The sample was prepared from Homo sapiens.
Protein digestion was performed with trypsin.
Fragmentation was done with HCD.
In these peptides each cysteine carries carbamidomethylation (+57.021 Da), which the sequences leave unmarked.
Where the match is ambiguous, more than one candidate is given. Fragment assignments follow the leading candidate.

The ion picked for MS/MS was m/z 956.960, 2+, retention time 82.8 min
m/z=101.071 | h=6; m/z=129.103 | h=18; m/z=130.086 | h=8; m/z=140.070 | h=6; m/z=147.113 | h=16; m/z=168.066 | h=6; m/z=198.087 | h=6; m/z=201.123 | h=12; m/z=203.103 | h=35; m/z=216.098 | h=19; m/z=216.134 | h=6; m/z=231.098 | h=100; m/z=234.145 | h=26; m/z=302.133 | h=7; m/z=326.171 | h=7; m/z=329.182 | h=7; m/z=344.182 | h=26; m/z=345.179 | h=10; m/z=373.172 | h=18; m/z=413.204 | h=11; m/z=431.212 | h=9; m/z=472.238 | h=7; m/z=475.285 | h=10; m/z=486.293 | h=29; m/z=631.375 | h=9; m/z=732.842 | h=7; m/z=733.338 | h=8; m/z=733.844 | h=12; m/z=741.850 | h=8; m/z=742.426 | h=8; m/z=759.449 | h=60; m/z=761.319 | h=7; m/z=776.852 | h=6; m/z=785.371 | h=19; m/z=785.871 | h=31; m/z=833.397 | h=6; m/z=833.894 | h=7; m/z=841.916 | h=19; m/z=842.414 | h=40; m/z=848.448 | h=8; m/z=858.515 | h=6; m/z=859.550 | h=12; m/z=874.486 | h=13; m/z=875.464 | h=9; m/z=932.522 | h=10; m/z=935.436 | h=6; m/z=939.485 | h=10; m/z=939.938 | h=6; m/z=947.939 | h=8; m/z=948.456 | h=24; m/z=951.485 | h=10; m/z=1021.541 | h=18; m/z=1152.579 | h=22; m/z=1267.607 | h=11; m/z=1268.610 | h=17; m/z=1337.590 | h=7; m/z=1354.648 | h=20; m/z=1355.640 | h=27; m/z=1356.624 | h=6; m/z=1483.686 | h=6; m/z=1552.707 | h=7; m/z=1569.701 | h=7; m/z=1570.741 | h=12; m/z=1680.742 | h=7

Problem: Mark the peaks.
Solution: y1 +K = 147.11, y2 +S = 234.15, y4 +LQ = 475.29, y6 +QR = 759.45, y7 +D = 874.49, y8 +F = 1021.54, y9 +M = 1152.58, y10 +D = 1267.61, y11 +S = 1354.65, y12^2 +Q = 741.85, y13^2 +S = 785.37, y14^2 +L = 841.92, b2 +TE = 231.10, b3 +L = 344.18, b4 +S = 431.21, b7 +QSD = 761.32, y1-H2O = 129.10, y1-NH3 = 130.09, y2-H2O = 216.13, y3-NH3 = 345.18, y6-NH3 = 742.43, y12-H2O^2 = 732.84, y12-NH3^2 = 733.34, y13-NH3 = 1552.71, y13-NH3^2 = 776.85, y14-NH3^2 = 833.40, b3-H2O = 326.17, b4-H2O = 413.20, a2 = 203.10, prec-H2O^2 = 947.94, prec-NH3^2 = 948.46, internal SQ-H2O = 198.09, internal LS = 201.12, internal SQ = 216.10, internal LSQ = 329.18, imm Q = 101.07, y12-NH3^2 13C = 733.84, y13^2 13C = 785.87, y14-NH3^2 13C = 833.89, y10 13C = 1268.61, y11 13C = 1355.64

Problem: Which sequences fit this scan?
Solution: TELSQSDMFDQRLQSK
Conf.: 99%

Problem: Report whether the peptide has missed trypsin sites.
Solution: Cleavage was missed after R12, for a total of 1.